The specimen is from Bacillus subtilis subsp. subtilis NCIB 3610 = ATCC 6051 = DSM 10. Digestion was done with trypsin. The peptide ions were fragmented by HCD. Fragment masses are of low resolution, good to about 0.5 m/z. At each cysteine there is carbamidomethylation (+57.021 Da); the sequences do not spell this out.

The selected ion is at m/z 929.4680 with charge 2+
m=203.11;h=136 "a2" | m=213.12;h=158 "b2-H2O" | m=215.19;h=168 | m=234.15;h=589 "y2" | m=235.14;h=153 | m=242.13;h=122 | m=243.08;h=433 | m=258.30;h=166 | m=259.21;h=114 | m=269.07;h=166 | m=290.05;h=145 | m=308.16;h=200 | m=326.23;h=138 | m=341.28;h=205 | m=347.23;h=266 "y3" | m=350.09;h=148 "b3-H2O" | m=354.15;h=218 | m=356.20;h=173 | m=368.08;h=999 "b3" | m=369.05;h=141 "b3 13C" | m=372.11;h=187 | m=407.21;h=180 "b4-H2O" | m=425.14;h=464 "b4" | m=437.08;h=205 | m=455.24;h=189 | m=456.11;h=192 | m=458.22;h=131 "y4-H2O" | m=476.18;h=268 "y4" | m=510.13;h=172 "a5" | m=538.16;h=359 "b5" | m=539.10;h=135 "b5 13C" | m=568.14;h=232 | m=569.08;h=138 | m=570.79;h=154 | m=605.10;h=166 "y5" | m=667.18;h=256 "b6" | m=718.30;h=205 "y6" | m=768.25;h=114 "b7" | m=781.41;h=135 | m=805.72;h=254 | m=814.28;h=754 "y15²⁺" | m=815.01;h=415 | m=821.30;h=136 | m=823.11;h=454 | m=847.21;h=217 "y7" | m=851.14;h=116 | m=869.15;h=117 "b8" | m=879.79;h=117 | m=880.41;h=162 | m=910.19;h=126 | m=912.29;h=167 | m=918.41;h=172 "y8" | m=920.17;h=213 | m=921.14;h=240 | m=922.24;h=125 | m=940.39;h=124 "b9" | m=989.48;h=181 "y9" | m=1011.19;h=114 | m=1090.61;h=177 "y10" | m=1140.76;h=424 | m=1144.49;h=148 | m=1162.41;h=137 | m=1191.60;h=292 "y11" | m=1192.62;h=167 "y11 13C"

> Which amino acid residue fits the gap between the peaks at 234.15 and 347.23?
Peak-to-peak difference 113.08; matches leucine or isoleucine (L/I), residue mass 113.08.

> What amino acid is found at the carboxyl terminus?
Lysine, i.e. K.

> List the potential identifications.
VMHGLETTAAELEELSK
Match probability: 99%

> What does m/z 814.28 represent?
That's y15²⁺ at m/z 814.28, in other words the last 15 residues (HGLETTAAELEELSK), charge 2+.

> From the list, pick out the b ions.
b3, b4, b5, b6, b7, b8 and b9.